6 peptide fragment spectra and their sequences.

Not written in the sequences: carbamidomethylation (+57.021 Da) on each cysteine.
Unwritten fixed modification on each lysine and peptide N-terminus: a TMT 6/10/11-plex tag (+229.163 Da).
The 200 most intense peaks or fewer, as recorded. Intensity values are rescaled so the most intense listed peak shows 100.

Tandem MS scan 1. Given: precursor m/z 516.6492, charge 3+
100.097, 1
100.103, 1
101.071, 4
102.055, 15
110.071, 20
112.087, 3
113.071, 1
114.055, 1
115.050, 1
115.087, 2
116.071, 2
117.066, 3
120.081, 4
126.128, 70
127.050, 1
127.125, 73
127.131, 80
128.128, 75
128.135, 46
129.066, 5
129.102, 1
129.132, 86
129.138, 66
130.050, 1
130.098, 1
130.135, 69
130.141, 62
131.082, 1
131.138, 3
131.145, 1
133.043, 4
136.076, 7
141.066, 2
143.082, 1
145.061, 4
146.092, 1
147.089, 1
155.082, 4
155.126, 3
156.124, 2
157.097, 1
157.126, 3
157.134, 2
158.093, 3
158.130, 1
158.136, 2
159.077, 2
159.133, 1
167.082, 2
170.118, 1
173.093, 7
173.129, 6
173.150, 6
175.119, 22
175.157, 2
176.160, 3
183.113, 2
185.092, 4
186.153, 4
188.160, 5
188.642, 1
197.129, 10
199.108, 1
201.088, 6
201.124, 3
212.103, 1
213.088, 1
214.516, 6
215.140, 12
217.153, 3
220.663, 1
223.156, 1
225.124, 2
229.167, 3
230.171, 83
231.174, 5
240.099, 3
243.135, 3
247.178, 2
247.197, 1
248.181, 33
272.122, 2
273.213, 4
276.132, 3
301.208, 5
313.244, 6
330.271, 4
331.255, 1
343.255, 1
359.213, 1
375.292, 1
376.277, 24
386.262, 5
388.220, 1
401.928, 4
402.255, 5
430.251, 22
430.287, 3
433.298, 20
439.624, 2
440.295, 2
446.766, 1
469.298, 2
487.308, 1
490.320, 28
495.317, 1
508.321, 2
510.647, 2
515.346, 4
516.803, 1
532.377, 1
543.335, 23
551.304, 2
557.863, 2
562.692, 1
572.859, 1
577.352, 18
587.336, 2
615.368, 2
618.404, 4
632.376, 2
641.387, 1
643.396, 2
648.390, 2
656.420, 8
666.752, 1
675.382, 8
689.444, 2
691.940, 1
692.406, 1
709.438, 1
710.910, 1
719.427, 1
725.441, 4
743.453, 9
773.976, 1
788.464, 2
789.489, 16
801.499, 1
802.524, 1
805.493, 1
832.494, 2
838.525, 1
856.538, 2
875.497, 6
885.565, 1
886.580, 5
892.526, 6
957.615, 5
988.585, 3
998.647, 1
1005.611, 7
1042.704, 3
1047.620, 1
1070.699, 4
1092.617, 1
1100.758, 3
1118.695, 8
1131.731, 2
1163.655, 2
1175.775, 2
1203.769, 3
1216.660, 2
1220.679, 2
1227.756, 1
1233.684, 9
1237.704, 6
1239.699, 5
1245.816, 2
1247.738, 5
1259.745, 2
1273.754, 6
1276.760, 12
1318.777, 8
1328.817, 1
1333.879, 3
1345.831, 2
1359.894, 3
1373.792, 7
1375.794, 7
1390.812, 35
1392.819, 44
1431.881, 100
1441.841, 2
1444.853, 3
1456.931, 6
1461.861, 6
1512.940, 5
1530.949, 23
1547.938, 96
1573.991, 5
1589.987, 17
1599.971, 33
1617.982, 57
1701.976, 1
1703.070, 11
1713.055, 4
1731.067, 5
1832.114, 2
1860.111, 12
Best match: AEIISLCKR
ID confidence: fairly confident
Modifications: only the fixed ones
Theoretical neutral mass: 1546.9271 Da
Bonds covered: 8 of 8
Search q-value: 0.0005
Interpreted peaks:
| m/z | ion |
|---|---|
| 175.119 | y1 |
| 532.377 | y2 |
| 692.406 | y3 |
| 805.493 | y4 |
| 892.526 | y5 |
| 446.766 | y5²⁺ |
| 1005.611 | y6 |
| 1118.695 | y7 |
| 1247.738 | y8 |
| 301.208 | b1 |
| 430.251 | b2 |
| 543.335 | b3 |
| 656.420 | b4 |
| 743.453 | b5 |
| 856.538 | b6 |
| 158.093 | y1-NH3 |
| 675.382 | y3-NH3 |
| 788.464 | y4-NH3 |
| 875.497 | y5-NH3 |
| 988.585 | y6-NH3 |
| 615.368 | y8-H2O²⁺ |
| 725.441 | b5-H2O |
| 838.525 | b6-H2O |
| 273.213 | a1 |
| 402.255 | a2 |
| 510.647 | p-H2O³⁺ |
| 1547.938 | p |
| 102.055 | Imm-E |
| 112.087 | Imm-R-NH3 |
| 133.043 | Imm-C(cam) |
| 230.171 | tag ion |
| 126.128 | tag reporter |
| 127.125 | tag reporter |
| 127.131 | tag reporter |
| 128.128 | tag reporter |
| 128.135 | tag reporter |
| 129.132 | tag reporter |
| 129.138 | tag reporter |
| 130.135 | tag reporter |
| 130.141 | tag reporter |
| 131.138 | tag reporter |
| 131.145 | tag reporter |
| 231.174 | tag ion isotope |

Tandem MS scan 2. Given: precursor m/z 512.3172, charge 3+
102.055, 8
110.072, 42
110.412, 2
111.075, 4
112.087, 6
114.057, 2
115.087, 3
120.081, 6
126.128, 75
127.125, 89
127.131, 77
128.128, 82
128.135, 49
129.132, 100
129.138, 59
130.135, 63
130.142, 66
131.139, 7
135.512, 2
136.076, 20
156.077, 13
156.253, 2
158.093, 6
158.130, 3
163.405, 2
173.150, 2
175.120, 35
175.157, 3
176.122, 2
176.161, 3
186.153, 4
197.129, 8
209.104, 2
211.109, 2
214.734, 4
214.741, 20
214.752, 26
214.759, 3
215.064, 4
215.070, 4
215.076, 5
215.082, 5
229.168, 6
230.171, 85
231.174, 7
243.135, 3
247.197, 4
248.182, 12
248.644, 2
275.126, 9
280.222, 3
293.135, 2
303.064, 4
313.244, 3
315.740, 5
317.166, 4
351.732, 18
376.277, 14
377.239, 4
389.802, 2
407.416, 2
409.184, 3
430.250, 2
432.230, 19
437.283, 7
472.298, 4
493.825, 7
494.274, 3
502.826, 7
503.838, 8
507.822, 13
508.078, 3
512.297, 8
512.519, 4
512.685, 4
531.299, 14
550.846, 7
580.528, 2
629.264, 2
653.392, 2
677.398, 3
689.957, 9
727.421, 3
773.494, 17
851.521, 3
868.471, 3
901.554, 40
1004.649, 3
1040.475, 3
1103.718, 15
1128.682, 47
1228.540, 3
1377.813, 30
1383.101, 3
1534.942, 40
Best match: SDVPVYLKR
ID confidence: fairly confident
Modifications: only the fixed ones
Theoretical neutral mass: 1533.9285 Da
Bonds covered: 4 of 8
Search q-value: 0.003
Interpreted peaks:
| m/z | ion |
|---|---|
| 175.120 | y1 |
| 1004.649 | y6 |
| 502.826 | y6²⁺ |
| 1103.718 | y7 |
| 432.230 | b2 |
| 531.299 | b3 |
| 727.421 | b5 |
| 158.093 | y1-NH3 |
| 1534.942 | p |
| 112.087 | Imm-R-NH3 |
| 136.076 | Imm-Y |
| 230.171 | tag ion |
| 126.128 | tag reporter |
| 127.125 | tag reporter |
| 127.131 | tag reporter |
| 128.128 | tag reporter |
| 128.135 | tag reporter |
| 129.132 | tag reporter |
| 129.138 | tag reporter |
| 130.135 | tag reporter |
| 130.142 | tag reporter |
| 131.139 | tag reporter |
| 176.122 | y1 isotope |
| 231.174 | tag ion isotope |

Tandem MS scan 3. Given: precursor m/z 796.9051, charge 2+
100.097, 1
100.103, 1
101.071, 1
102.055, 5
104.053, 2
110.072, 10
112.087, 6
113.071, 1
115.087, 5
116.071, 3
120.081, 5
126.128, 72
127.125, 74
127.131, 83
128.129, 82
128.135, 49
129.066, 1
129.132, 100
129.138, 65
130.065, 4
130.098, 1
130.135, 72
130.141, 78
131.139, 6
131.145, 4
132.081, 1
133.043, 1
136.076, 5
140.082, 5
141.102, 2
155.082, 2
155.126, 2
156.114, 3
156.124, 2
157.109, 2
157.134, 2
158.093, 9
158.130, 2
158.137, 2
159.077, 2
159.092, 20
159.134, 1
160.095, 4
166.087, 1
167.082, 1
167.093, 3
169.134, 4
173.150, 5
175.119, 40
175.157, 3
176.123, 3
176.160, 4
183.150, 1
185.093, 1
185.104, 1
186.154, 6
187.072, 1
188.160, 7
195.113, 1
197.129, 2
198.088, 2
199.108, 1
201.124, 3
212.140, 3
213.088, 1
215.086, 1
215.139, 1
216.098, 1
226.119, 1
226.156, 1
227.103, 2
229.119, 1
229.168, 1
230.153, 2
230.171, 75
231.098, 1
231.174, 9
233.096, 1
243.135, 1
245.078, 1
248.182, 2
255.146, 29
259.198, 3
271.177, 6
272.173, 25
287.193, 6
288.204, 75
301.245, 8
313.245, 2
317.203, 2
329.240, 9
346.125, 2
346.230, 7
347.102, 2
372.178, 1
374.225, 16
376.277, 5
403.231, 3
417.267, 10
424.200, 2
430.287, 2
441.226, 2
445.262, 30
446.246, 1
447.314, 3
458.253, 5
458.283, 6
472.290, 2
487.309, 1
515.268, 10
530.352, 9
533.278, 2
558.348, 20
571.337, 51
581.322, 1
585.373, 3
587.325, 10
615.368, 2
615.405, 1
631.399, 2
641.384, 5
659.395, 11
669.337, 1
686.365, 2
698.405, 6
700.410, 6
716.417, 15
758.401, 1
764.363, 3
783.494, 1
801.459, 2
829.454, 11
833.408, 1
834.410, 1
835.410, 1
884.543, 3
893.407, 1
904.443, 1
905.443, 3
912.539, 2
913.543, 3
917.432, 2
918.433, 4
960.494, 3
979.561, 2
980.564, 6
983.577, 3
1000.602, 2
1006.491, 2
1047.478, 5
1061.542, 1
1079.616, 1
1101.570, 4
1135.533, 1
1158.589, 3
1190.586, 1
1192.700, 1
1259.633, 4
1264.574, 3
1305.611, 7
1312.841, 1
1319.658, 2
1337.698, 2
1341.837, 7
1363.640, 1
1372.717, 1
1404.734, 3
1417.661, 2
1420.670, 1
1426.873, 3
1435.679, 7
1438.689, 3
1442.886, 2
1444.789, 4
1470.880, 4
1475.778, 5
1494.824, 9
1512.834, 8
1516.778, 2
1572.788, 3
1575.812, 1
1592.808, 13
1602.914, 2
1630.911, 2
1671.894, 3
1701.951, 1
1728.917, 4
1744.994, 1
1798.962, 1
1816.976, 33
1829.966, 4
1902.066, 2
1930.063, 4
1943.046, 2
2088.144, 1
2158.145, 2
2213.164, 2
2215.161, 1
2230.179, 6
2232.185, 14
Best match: VEELEMTEDIR
ID confidence: confident
Modifications: only the fixed ones
Theoretical neutral mass: 1591.7966 Da
Bonds covered: 10 of 10
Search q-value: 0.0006
Interpreted peaks:
| m/z | ion |
|---|---|
| 175.119 | y1 |
| 288.204 | y2 |
| 403.231 | y3 |
| 764.363 | y6 |
| 893.407 | y7 |
| 1006.491 | y8 |
| 1135.533 | y9 |
| 1264.574 | y10 |
| 329.240 | b1 |
| 458.283 | b2 |
| 587.325 | b3 |
| 700.410 | b4 |
| 829.454 | b5 |
| 960.494 | b6 |
| 1061.542 | b7 |
| 1190.586 | b8 |
| 1305.611 | b9 |
| 157.109 | y1-H2O |
| 158.093 | y1-NH3 |
| 271.177 | y2-NH3 |
| 301.245 | a1 |
| 430.287 | a2 |
| 801.459 | a5 |
| 1592.808 | p |
| 346.125 | int(TED) |
| 372.178 | int(EEL) |
| 102.055 | Imm-E |
| 104.053 | Imm-M |
| 112.087 | Imm-R-NH3 |
| 230.171 | tag ion |
| 126.128 | tag reporter |
| 127.125 | tag reporter |
| 127.131 | tag reporter |
| 128.129 | tag reporter |
| 128.135 | tag reporter |
| 129.132 | tag reporter |
| 129.138 | tag reporter |
| 130.135 | tag reporter |
| 130.141 | tag reporter |
| 131.139 | tag reporter |
| 131.145 | tag reporter |
| 176.123 | y1 isotope |
| 231.174 | tag ion isotope |

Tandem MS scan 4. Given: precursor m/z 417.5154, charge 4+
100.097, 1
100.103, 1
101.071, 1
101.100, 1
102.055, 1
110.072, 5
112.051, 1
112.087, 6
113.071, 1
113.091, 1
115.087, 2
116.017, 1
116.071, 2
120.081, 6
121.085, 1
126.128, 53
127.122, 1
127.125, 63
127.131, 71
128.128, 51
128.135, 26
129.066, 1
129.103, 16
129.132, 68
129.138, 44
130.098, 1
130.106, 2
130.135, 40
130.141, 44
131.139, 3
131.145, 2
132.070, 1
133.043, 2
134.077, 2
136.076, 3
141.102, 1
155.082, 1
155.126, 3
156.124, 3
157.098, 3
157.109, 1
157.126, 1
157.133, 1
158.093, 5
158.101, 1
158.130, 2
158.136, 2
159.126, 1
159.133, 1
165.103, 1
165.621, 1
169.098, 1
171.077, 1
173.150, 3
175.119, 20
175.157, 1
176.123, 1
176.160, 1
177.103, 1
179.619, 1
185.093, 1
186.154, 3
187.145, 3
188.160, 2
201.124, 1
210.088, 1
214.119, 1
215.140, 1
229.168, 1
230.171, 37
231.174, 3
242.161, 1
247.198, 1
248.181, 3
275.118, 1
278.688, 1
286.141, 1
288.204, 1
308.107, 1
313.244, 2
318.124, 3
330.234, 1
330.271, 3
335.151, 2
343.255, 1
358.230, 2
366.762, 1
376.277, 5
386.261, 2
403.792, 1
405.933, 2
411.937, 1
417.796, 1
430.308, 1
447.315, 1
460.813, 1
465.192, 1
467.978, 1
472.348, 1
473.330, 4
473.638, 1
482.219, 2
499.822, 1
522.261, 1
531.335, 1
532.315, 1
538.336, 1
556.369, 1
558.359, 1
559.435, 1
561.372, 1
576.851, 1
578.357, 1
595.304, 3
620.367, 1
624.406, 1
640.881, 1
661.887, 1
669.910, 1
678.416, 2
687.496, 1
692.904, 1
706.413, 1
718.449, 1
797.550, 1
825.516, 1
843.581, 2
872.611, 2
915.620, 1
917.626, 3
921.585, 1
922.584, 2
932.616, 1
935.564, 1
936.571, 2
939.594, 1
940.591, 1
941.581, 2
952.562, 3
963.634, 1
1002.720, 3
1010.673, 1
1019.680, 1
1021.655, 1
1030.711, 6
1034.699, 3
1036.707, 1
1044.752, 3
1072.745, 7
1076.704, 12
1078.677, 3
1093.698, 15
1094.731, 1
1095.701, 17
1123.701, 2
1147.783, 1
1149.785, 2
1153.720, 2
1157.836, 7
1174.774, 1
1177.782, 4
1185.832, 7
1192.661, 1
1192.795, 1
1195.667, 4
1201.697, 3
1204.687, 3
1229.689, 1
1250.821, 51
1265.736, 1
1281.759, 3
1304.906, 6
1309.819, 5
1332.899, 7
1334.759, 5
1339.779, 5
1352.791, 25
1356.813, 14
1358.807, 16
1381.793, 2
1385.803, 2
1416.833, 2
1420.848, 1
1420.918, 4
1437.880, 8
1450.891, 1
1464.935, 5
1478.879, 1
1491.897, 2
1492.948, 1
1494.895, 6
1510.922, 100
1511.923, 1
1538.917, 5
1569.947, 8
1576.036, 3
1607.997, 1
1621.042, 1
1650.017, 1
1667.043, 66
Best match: QKKLFCR
ID confidence: fairly confident
Modifications: only the fixed ones
Theoretical neutral mass: 1666.0321 Da
Bonds covered: 6 of 6
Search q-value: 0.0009
Interpreted peaks:
| m/z | ion |
|---|---|
| 175.119 | y1 |
| 335.151 | y2 |
| 482.219 | y3 |
| 595.304 | y4 |
| 952.562 | y5 |
| 1309.819 | y6 |
| 358.230 | b1 |
| 1072.745 | b3 |
| 1185.832 | b4 |
| 1332.899 | b5 |
| 157.109 | y1-H2O |
| 158.093 | y1-NH3 |
| 318.124 | y2-NH3 |
| 465.192 | y3-NH3 |
| 330.234 | a1 |
| 687.496 | a2 |
| 1044.752 | a3 |
| 1157.836 | a4 |
| 1304.906 | a5 |
| 1667.043 | p |
| 101.071 | Imm-Q |
| 112.087 | Imm-R-NH3 |
| 120.081 | Imm-F |
| 133.043 | Imm-C(cam) |
| 230.171 | tag ion |
| 126.128 | tag reporter |
| 127.122 | tag reporter |
| 127.125 | tag reporter |
| 127.131 | tag reporter |
| 128.128 | tag reporter |
| 128.135 | tag reporter |
| 129.132 | tag reporter |
| 129.138 | tag reporter |
| 130.135 | tag reporter |
| 130.141 | tag reporter |
| 131.139 | tag reporter |
| 131.145 | tag reporter |
| 113.091 | Imm-R-NH3 isotope |
| 121.085 | Imm-F isotope |
| 176.123 | y1 isotope |
| 231.174 | tag ion isotope |

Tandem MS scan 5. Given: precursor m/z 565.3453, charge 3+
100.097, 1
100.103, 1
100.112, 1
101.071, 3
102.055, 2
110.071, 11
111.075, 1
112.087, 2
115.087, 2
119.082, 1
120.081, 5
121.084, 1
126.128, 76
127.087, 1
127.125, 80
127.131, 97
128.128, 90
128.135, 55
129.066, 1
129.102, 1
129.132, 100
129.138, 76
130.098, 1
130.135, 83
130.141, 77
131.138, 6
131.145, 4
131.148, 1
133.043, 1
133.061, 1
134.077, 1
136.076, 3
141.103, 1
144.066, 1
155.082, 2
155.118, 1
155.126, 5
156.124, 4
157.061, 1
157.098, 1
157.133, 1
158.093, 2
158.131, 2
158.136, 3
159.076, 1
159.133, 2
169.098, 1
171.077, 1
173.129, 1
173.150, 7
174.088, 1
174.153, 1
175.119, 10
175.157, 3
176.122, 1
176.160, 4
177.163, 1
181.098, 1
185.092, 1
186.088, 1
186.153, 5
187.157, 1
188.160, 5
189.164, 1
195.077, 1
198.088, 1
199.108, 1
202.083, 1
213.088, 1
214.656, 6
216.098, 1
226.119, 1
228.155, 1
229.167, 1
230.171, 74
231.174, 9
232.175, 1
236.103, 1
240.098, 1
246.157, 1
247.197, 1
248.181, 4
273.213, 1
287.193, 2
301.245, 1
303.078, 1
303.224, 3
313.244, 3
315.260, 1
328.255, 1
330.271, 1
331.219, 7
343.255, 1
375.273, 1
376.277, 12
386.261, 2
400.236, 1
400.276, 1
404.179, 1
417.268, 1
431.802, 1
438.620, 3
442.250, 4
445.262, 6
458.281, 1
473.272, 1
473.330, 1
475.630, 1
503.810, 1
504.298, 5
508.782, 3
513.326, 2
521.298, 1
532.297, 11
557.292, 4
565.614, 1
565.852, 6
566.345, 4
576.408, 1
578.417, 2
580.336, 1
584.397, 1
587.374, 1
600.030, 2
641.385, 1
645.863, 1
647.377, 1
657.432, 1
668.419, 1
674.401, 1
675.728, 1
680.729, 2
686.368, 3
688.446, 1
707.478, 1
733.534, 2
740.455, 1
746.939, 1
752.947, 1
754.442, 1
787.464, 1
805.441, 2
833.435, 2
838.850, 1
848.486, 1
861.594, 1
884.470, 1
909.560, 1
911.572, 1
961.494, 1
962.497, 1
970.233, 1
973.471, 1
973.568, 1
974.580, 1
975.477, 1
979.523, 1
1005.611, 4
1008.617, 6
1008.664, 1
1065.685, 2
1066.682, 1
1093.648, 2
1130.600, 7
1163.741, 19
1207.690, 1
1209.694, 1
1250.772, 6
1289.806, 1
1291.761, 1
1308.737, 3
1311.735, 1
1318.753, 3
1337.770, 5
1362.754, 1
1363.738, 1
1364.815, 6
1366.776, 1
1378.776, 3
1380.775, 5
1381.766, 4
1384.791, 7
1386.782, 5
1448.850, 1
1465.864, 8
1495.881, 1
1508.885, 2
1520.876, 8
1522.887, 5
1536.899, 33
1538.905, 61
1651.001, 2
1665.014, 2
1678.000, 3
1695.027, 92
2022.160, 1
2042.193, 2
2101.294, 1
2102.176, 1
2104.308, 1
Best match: TNSPGFQKK
ID confidence: fairly confident
Modifications: only the fixed ones
Theoretical neutral mass: 1693.0131 Da
Bonds covered: 8 of 8
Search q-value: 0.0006
Interpreted peaks:
| m/z | ion |
|---|---|
| 376.277 | y1 |
| 733.534 | y2 |
| 861.594 | y3 |
| 1008.664 | y4 |
| 1065.685 | y5 |
| 331.219 | b1 |
| 445.262 | b2 |
| 532.297 | b3 |
| 686.368 | b5 |
| 833.435 | b6 |
| 961.494 | b7 |
| 1318.753 | b8 |
| 303.224 | a1 |
| 417.268 | a2 |
| 504.298 | a3 |
| 805.441 | a6 |
| 101.071 | Imm-Q |
| 120.081 | Imm-F |
| 230.171 | tag ion |
| 126.128 | tag reporter |
| 127.125 | tag reporter |
| 127.131 | tag reporter |
| 128.128 | tag reporter |
| 128.135 | tag reporter |
| 129.132 | tag reporter |
| 129.138 | tag reporter |
| 130.135 | tag reporter |
| 130.141 | tag reporter |
| 131.138 | tag reporter |
| 131.145 | tag reporter |
| 131.148 | tag reporter |
| 121.084 | Imm-F isotope |
| 231.174 | tag ion isotope |
| 232.175 | tag ion 2nd isotope |
| 1066.682 | y5 isotope |

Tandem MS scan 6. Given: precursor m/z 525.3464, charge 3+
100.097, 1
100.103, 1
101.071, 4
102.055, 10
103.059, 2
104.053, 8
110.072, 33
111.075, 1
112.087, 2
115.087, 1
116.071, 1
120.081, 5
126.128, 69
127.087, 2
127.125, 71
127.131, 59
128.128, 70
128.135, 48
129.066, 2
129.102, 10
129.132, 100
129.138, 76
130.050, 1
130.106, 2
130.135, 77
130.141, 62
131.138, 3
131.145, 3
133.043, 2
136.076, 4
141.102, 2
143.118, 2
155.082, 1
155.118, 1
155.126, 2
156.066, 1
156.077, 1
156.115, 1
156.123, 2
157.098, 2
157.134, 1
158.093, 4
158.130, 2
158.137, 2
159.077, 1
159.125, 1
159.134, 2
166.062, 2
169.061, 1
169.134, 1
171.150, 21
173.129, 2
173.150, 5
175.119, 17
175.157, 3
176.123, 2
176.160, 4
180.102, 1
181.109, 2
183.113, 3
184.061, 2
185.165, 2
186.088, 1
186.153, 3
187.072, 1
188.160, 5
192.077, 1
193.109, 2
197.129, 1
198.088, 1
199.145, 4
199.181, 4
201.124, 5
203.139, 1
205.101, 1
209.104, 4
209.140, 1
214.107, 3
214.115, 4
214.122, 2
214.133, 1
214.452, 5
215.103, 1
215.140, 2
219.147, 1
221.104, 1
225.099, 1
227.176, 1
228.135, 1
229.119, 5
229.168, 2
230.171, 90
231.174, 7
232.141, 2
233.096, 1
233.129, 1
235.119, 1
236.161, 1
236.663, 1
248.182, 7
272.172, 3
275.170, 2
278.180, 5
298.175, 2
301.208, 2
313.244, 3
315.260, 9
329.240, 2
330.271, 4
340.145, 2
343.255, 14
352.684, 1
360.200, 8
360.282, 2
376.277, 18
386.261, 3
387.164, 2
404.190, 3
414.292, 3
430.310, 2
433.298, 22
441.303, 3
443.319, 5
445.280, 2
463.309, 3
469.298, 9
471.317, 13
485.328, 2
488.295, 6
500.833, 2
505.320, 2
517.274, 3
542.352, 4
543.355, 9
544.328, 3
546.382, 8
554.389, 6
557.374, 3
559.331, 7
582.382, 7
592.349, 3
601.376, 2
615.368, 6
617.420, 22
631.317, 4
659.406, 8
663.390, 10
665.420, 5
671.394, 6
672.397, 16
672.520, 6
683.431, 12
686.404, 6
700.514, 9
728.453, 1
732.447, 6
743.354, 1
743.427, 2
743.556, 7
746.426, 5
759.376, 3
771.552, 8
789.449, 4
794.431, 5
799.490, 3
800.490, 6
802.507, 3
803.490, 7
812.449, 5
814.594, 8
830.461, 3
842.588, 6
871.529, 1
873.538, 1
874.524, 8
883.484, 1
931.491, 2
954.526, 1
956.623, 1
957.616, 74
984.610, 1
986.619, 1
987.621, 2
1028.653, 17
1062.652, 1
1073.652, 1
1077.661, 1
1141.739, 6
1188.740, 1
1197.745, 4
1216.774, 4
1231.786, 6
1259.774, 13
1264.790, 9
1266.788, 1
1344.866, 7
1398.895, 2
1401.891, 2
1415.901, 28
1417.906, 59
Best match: LKAADALGK
ID confidence: confident
Modifications: only the fixed ones
Theoretical neutral mass: 1573.0172 Da
Bonds covered: 8 of 8
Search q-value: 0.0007
Interpreted peaks:
| m/z | ion |
|---|---|
| 376.277 | y1 |
| 433.298 | y2 |
| 546.382 | y3 |
| 617.420 | y4 |
| 732.447 | y5 |
| 803.490 | y6 |
| 874.524 | y7 |
| 1231.786 | y8 |
| 343.255 | b1 |
| 700.514 | b2 |
| 771.552 | b3 |
| 842.588 | b4 |
| 957.616 | b5 |
| 1028.653 | b6 |
| 1141.739 | b7 |
| 315.260 | a1 |
| 672.520 | a2 |
| 743.556 | a3 |
| 814.594 | a4 |
| 615.368 | int(KAAD) |
| 230.171 | tag ion |
| 126.128 | tag reporter |
| 127.125 | tag reporter |
| 127.131 | tag reporter |
| 128.128 | tag reporter |
| 128.135 | tag reporter |
| 129.132 | tag reporter |
| 129.138 | tag reporter |
| 130.135 | tag reporter |
| 130.141 | tag reporter |
| 131.138 | tag reporter |
| 131.145 | tag reporter |
| 231.174 | tag ion isotope |

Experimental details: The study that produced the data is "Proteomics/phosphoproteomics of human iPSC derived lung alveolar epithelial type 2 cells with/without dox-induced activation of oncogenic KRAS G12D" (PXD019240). The sample was prepared from Homo sapiens. Protein digestion was performed with trypsin. Which instrument? Q Exactive HF-X. Processing: isotope clusters collapsed and converted to charge 1; other peaks left as measured.